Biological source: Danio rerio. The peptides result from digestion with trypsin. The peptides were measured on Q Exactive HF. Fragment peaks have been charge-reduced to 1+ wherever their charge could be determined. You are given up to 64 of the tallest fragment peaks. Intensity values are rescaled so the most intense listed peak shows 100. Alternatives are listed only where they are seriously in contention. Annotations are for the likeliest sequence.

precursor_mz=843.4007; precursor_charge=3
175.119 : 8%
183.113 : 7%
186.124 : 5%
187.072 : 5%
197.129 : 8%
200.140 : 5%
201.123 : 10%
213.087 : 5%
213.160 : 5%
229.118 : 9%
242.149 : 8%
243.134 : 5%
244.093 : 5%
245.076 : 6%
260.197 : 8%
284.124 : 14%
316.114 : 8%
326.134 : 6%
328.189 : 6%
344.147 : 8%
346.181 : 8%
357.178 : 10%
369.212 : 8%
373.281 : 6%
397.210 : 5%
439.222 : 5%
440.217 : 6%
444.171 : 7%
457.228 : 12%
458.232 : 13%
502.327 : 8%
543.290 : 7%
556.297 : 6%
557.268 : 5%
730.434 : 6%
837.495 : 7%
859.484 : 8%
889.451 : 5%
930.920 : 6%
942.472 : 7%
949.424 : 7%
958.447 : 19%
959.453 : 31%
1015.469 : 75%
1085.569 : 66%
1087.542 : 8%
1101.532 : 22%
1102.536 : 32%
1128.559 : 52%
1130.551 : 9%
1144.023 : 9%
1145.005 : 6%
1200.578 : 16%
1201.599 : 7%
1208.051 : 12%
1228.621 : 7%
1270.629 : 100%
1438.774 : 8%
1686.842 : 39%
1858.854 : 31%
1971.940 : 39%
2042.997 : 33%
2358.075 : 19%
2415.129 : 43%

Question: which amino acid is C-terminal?
Lysine, K.

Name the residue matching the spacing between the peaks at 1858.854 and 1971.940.
The gap amounts to 113.086; the matching residue is leucine or isoleucine (L/I) at residue mass 113.084.

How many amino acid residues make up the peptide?
Number of residues: 23.

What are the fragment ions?
260.197	y2
373.281	y3
502.327	y4
730.434	y6
859.484	y7
1085.569	y9
543.290	y9^2
1200.578	y10
1858.854	y16
1971.940	y17
2042.997	y18
1144.023	y20^2
2358.075	y21
2415.129	y22
1208.051	y22^2
242.149	b3
357.178	b4
244.093	GAD internal
316.114	ADE internal

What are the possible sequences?
IGADEAINDDEGKDPEELDELIK (almost certain)

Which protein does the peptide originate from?
Peptidyl-prolyl cis-trans isomerase (ppil4, A5PM92), residues 191 to 213.

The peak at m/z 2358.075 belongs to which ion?
m/z 2358.075 is assigned as y21, that is, the last 21 residues (ADEAINDDEGKDPEELDELIK), charge 1+.

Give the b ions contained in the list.
b3 and b4.

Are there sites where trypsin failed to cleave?
1, located after K13.